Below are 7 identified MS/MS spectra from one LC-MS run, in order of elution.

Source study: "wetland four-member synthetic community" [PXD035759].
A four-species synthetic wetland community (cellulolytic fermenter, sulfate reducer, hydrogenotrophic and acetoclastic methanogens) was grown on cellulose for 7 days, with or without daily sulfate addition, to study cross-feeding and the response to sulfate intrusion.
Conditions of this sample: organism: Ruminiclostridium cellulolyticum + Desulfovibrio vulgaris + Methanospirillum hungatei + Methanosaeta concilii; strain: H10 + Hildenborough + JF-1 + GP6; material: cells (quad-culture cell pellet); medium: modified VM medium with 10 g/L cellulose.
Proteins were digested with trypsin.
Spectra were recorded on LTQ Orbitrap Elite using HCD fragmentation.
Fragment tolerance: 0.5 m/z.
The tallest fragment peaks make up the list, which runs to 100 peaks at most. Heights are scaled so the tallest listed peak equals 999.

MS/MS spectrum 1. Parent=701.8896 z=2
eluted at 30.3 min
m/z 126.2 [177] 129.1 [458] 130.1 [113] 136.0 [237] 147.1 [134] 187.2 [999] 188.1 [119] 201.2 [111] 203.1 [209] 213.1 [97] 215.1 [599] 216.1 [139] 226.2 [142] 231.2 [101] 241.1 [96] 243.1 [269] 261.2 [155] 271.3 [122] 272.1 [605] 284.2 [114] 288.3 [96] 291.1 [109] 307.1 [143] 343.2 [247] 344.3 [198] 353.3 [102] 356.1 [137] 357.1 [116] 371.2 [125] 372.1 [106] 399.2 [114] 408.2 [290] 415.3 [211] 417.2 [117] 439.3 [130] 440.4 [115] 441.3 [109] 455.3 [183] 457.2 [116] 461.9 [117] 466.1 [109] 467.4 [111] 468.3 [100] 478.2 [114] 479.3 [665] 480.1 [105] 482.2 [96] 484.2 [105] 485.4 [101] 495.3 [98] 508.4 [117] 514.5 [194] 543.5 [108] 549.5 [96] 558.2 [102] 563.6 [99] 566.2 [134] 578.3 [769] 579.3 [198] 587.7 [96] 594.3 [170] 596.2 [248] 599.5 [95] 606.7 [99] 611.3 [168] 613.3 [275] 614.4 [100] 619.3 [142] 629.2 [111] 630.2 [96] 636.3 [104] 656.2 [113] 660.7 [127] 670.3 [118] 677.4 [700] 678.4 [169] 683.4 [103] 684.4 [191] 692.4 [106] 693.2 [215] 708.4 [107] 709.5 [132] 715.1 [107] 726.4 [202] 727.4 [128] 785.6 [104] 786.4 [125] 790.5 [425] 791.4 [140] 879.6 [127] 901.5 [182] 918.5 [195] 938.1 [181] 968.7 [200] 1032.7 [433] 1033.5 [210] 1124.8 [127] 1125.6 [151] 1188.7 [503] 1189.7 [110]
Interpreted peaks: y1-H2O+ at 129.1, y1+ at 147.1, a2+ at 187.2, b2+ at 215.1, y2+ at 261.2, b3+ at 272.1, a4+ at 343.2, b4-H2O+ at 353.3, b4+ at 371.2, y3+ at 408.2, y4+ at 479.3, y4+ isotope at 480.1, y5+ at 578.3, y5+ isotope at 579.3, b6+ at 613.3, b6+ isotope at 614.4, y6+ at 677.4, y6+ isotope at 678.4, b7+ at 726.4, y7+ at 790.5, y7+ isotope at 791.4, y8-NH3+ at 901.5, y8+ at 918.5, y9+ at 1032.7, y9+ isotope at 1033.5, b11-NH3+ at 1125.6, y11+ at 1188.7, y11+ isotope at 1189.7
Peptide call: TLGVNQLVVAM(ox)NK [secure]
Formula: C60H107N17O19S; Backbone bonds with an ion: 11 of 12; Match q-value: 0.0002; Protein match: Elongation factor 1-alpha (tuf, F4BU75)

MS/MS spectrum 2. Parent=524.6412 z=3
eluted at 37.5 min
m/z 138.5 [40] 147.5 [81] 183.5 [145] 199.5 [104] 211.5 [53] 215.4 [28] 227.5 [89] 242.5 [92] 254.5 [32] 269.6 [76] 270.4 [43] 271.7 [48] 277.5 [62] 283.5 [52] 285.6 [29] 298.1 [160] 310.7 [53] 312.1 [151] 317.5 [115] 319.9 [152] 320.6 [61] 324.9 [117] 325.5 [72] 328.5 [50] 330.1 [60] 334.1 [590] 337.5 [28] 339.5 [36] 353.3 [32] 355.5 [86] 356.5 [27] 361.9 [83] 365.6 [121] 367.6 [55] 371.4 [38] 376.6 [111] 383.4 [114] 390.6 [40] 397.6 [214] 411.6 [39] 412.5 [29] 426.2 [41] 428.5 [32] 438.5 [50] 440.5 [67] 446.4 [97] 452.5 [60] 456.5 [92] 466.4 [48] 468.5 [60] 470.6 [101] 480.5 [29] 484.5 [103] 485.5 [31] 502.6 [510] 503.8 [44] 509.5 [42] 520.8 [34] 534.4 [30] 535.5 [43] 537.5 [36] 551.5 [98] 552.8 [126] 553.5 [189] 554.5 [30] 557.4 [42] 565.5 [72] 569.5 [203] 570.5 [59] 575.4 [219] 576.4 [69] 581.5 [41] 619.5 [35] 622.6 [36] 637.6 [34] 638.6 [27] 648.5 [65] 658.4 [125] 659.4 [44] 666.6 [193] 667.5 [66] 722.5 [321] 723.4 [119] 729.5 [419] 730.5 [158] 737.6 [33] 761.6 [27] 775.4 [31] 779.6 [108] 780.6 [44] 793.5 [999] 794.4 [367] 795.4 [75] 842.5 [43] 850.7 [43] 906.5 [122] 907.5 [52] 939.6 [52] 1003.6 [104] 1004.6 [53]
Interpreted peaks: b6++ at 334.1, b3+ at 355.5, b3+ isotope at 356.5, y6++ at 361.9, y7++ at 397.6, y4+ at 446.4, b4+ at 468.5, y9++ at 502.6, b5-H2O+ at 551.5, y10++ at 552.8, y5-H2O+ at 557.4, b5+ at 569.5, b5+ isotope at 570.5, y5+ at 575.4, y5+ isotope at 576.4, b6+ at 666.6, b6+ isotope at 667.5, y6+ at 722.5, y6+ isotope at 723.4, y13++ at 729.5, b7-H2O+ at 761.6, b7+ at 779.6, b7+ isotope at 780.6, y7+ at 793.5, y7+ isotope at 794.4, b8+ at 850.7, y8+ at 906.5, y8+ isotope at 907.5, y9+ at 1003.6, y9+ isotope at 1004.6
Peptide call: IKLITPIAM(ox)EEGLK [secure]
Formula: C71H126N16O21S; Backbone bonds with an ion: 9 of 13; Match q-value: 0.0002; Protein match: Elongation factor Tu (tuf, B8I5N8)

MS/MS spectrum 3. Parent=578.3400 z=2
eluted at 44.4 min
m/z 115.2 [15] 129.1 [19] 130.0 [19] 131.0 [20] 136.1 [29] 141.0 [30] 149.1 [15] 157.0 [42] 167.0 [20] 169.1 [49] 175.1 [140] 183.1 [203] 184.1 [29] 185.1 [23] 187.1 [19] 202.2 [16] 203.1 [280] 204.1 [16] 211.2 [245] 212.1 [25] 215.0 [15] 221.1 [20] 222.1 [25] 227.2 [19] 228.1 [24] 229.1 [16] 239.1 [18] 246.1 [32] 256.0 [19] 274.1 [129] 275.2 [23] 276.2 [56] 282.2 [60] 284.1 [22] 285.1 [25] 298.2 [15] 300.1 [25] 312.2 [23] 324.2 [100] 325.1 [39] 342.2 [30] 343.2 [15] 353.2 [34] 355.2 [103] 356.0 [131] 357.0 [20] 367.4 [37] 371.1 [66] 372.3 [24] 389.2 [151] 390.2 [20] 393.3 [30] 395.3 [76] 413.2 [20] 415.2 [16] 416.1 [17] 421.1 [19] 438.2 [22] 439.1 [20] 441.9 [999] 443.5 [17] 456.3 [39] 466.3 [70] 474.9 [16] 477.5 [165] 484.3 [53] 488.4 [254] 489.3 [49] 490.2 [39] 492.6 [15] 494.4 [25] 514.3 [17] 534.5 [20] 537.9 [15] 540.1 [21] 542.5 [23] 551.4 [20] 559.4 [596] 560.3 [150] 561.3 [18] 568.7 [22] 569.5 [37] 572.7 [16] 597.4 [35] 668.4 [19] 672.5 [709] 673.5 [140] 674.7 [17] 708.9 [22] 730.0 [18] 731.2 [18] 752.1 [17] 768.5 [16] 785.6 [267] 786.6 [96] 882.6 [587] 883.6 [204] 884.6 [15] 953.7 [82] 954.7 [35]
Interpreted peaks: y1+ or a2+ at 175.1, b2+ at 203.1, a3+ at 246.1, b3+ at 274.1, y2+ at 276.2, b4-H2O+ at 353.2, b4+ at 371.1, y3+ at 389.2, y3+ isotope at 390.2, y7++ at 393.3, y8++ at 441.9, a5+ at 456.3, b5-H2O+ at 466.3, y9++ at 477.5, b5+ at 484.3, y4+ at 488.4, y4+ isotope at 489.3, y5+ at 559.4, y5+ isotope at 560.3, b6+ at 597.4, y6+ at 672.5, y6+ isotope at 673.5, y7+ at 785.6, y7+ isotope at 786.6, y8+ at 882.6, y8+ isotope at 883.6, y9+ at 953.7, y9+ isotope at 954.7
Peptide call: SDAPLLAVITR [secure]
Formula: C51H90N14O16; Backbone bonds with an ion: 8 of 10; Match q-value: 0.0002; Protein match: Glycogen synthase (glgA, B8I393)

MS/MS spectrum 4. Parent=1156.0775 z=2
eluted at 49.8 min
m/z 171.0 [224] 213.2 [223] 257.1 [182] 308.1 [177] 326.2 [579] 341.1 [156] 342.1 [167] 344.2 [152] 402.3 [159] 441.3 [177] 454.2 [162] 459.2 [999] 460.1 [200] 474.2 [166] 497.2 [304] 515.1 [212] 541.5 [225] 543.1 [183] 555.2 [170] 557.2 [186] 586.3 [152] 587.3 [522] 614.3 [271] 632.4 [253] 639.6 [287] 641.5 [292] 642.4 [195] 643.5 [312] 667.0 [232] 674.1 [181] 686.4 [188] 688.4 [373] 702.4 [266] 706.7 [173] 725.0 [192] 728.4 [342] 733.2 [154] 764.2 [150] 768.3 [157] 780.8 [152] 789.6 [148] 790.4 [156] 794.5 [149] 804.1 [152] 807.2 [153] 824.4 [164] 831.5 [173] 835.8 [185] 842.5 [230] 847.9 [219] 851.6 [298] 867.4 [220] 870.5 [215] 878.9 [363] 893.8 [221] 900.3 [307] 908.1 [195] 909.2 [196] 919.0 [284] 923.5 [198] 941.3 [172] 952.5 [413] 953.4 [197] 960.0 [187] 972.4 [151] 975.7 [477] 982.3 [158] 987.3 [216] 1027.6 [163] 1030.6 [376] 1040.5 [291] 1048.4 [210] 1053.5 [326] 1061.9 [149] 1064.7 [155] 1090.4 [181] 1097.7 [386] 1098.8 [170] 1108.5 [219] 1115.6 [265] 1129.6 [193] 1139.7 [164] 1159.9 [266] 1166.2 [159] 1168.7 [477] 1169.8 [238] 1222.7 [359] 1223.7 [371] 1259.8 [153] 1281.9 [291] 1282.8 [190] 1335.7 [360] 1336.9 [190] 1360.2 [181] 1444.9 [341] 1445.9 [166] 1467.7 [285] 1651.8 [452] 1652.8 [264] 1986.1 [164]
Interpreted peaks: b2-H2O+ at 171.0, b3-H2O+ at 308.1, b3+ at 326.2, y4+ at 402.3, y15++ at 641.5, y8+ at 702.4, b7+ at 768.3, b8+ at 867.4, b9+ at 1030.6, y12+ or b22++ at 1040.5, y13+ at 1097.7, y13+ isotope at 1098.8, a10+ at 1115.6, y14+ at 1168.7, y14+ isotope at 1169.8, y15+ at 1281.9, y15+ isotope at 1282.8, y16+ at 1444.9, y16+ isotope at 1445.9, y21+ at 1986.1
Peptide call: MGHPESEVYLAGPAVAAASAVAGR [secure]
Formula: C100H159N29O32S; Backbone bonds with an ion: 8 of 23; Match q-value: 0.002; Protein match: 3-isopropylmalate dehydratase large subunit (leuC, B8I4G0)

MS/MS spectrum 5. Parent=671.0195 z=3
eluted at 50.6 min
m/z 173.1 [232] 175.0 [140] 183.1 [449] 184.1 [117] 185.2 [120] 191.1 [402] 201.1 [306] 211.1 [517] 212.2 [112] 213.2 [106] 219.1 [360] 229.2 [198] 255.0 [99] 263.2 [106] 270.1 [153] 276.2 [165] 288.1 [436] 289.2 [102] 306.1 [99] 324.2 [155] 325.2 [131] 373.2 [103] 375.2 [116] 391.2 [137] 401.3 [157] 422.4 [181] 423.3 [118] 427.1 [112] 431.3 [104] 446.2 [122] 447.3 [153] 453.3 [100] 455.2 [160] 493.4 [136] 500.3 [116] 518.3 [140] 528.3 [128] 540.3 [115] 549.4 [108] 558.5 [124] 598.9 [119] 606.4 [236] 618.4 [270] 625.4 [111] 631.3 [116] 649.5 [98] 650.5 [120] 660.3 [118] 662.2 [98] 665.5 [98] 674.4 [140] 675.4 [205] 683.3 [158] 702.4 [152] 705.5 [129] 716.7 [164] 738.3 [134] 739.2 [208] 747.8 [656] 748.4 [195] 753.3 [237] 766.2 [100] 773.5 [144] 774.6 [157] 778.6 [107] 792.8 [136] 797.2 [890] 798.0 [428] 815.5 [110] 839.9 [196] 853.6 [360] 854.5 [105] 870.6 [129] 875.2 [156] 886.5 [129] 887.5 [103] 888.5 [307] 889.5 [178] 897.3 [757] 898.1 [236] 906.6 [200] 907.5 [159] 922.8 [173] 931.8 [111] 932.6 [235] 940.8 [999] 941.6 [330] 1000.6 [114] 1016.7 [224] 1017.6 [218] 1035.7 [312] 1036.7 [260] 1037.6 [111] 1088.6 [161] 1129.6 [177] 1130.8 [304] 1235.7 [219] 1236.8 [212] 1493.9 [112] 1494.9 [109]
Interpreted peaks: a2+ at 191.1, b2-H2O+ at 201.1, b2+ at 219.1, b3-H2O+ at 288.1, b3+ at 306.1, b4-H2O+ at 401.3, y3+ at 422.4, y4+ at 493.4, b5-H2O+ at 500.3, b5+ or y9++ at 518.3, y5+ at 606.4, y11++ at 618.4, y6+ at 705.5, y13++ at 747.8, y14++ at 797.2, y15++ at 853.6, y16++ at 897.3, y8+ at 906.6, y17++ at 940.8, y9+ at 1035.7, y9+ isotope at 1036.7, y11+ at 1235.7, y11+ isotope at 1236.8, y13+ at 1493.9, y13+ isotope at 1494.9
Peptide call: MSSIVEESIENSVLAFKK [secure]
Formula: C88H147N21O30S; Backbone bonds with an ion: 12 of 17; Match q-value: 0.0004; Protein match: Phosphate-specific transport system accessory protein PhoU (Ccel_2105, B8I417)

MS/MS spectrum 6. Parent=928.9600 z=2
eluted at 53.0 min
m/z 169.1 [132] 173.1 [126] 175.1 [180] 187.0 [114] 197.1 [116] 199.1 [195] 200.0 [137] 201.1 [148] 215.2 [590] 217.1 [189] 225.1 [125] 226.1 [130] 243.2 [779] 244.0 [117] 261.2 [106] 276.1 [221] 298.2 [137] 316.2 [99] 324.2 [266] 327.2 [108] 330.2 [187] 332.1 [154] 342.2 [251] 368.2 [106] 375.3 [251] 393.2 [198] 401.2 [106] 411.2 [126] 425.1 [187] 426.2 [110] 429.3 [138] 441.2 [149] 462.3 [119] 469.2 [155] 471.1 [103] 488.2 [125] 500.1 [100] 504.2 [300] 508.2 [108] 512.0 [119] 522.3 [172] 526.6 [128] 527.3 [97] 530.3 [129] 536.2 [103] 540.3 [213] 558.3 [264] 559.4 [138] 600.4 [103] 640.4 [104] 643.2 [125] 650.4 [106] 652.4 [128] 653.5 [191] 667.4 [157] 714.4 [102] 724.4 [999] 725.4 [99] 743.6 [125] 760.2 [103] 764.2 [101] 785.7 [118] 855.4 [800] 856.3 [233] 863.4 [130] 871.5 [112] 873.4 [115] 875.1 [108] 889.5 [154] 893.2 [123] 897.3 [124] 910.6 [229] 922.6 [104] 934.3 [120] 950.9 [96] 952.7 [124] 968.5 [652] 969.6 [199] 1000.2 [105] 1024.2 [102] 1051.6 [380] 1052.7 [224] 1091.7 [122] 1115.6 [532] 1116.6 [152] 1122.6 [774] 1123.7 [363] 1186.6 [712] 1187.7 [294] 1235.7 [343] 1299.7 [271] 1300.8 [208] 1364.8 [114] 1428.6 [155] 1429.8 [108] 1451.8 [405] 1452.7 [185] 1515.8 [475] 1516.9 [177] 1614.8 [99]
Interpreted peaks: y1+ at 175.1, a2+ at 215.2, b2-H2O+ at 225.1, b2+ at 243.2, y2+ at 276.1, b3-H2O+ at 324.2, b3+ at 342.2, y3+ at 375.3, b4-H2O+ at 411.2, b4+ at 429.3, y4+ at 504.2, a5+ at 530.3, b5-H2O+ at 540.3, b5+ at 558.3, y5-NH3+ or y11++ at 650.4, y5+ at 667.4, a7+ at 714.4, y6+ at 724.4, y6+ isotope at 725.4, y7+ at 855.4, y7+ isotope at 856.3, b8-H2O+ at 871.5, b8+ at 889.5, y8+ at 968.5, y8+ isotope at 969.6, y9+ at 1115.6, y9+ isotope at 1116.6, y10+ at 1186.6, y10+ isotope at 1187.7, y11+ at 1299.7, y11+ isotope at 1300.8, y12+ at 1428.6, y12+ isotope at 1429.8, y13+ at 1515.8, y13+ isotope at 1516.9, y14+ at 1614.8
Peptide call: ELVSEIAM(ox)LMGYEVTR [probable]
Formula: C80H133N19O27S2; Backbone bonds with an ion: 14 of 15; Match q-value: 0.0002; Protein match: Uracil phosphoribosyltransferase (upp, B8I567)

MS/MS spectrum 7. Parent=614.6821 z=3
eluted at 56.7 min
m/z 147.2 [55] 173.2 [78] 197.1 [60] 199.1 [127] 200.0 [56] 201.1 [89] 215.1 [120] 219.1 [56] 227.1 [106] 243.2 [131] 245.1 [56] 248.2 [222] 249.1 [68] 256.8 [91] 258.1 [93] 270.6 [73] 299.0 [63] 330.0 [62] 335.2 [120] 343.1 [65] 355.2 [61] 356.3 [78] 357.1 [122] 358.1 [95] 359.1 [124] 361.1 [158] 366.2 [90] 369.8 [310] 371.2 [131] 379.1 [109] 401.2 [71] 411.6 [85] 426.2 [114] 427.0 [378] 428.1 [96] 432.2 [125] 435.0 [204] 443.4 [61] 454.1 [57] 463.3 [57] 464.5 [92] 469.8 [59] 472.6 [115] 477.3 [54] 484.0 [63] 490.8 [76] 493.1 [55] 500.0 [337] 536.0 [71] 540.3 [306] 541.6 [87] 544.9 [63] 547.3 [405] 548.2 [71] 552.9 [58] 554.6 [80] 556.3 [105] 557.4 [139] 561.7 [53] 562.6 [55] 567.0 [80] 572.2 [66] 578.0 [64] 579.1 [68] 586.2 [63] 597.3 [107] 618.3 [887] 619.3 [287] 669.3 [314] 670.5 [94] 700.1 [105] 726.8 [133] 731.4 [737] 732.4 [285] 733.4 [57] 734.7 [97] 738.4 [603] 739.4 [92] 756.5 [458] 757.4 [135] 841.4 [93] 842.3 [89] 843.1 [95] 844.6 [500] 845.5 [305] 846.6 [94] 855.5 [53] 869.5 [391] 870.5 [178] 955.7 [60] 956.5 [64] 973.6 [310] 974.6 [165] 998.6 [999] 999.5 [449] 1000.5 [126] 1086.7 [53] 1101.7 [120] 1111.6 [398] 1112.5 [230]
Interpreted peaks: y1+ at 147.2, y2+ at 248.2, b6++ at 335.2, b3+ at 356.3, y3+ at 361.1, y4+ at 432.2, b9++ at 500.0, b5+ at 540.3, y5+ at 547.3, y5+ isotope at 548.2, b10++ at 556.3, y6+ at 618.3, y6+ isotope at 619.3, b6+ at 669.3, b6+ isotope at 670.5, y7+ at 731.4, y7+ isotope at 732.4, b7-H2O+ at 738.4, b7+ at 756.5, b7+ isotope at 757.4, y8+ at 844.6, y8+ isotope at 845.5, b8+ at 869.5, b8+ isotope at 870.5, y9+ at 973.6, y9+ isotope at 974.6, b9+ at 998.6, b9+ isotope at 999.5, y10+ at 1086.7, b10+ at 1111.6, b10+ isotope at 1112.5
Peptide call: RAQAIESLELIADAITK [secure]
Formula: C80H140N22O27; Backbone bonds with an ion: 13 of 16; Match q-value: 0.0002; Protein match: Transcriptional regulator, MarR family (Ccel_1609, B8I2G8)